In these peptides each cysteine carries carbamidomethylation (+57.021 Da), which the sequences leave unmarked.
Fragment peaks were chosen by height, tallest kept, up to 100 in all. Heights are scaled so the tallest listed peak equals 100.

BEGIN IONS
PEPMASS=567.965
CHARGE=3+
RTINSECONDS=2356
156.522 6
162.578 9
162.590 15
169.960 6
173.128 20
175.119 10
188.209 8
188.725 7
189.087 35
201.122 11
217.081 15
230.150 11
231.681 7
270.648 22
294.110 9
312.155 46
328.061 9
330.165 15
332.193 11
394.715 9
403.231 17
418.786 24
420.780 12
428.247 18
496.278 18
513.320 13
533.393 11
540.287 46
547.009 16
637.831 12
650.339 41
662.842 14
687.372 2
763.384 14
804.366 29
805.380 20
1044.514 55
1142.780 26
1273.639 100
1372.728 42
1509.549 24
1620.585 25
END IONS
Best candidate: DTLVTKEEFVHAANK (confident, 99%)
Chemical formula: C75H120N20O25
Theoretical neutral mass: 1700.8733 Da
Bonds covered: 7 of 14
Order not fixed by the main ion series: D1-T2, T5-K6, E7-V10, A13-K15
Matched peaks:
y11 1273.64
y9 1044.51
b3-18 312.16
y5 540.29
y12 1372.73
b11(2+) 650.34
a2 189.09
y5(2+) 270.65
internal-VT-28 173.13
y4 403.23
b3 330.17
b2 217.08
y3 332.19
internal-TK 230.15
internal-VT 201.12

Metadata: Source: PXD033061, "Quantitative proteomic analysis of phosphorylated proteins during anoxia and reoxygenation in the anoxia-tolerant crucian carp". The biological source of the sample is Carassius carassius. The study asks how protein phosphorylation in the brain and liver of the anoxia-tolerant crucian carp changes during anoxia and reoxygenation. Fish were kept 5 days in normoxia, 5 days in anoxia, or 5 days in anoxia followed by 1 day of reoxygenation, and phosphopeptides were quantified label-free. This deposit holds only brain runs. Protease used: trypsin. Analysis was carried out on Q Exactive.